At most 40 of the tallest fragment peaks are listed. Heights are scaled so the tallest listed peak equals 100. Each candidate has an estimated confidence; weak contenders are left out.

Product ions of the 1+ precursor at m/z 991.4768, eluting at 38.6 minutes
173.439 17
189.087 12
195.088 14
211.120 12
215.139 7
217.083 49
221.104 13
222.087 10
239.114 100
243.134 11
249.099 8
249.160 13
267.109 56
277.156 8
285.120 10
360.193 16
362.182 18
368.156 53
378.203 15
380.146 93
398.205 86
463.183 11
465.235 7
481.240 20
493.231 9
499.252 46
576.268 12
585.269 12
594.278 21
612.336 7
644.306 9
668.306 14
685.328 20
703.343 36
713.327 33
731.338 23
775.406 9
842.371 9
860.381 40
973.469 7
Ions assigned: 398.205 [y3 +HEI] | 499.252 [y4 +T] | 612.336 [y5 +I] | 775.406 [y6 +Y] | 217.083 [b2 +SE] | 380.146 [b3 +Y] | 493.231 [b4 +I] | 594.278 [b5 +T] | 731.338 [b6 +H] | 860.381 [b7 +E] | 243.134 [y2-H2O] | 481.240 [y4-H2O] | 576.268 [b5-H2O] | 713.327 [b6-H2O] | 842.371 [b7-H2O] | 189.087 [a2] | 465.235 [a4] | 703.343 [a6] | 973.469 [p-H2O] | 211.120 [TH-CO internal] | 215.139 [IT internal] | 221.104 [TH-H2O internal] | 239.114 [TH internal] | 249.099 [HE-H2O internal] | 249.160 [YI-CO internal] | 267.109 [HE internal] | 277.156 [YI internal] | 360.193 [YIT-H2O internal] | 368.156 [THE internal] | 378.203 [YIT internal]
Proposed sequence: SEYITHEI
Est. probability: 0.50
Also possible: SEYLTHEL, probability 0.50
The sequence fits with Ile and with Leu.

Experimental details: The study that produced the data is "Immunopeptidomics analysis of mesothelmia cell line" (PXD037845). The sample was obtained from Homo sapiens. Measurement was carried out with no protease digestion. Which instrument? Orbitrap Fusion.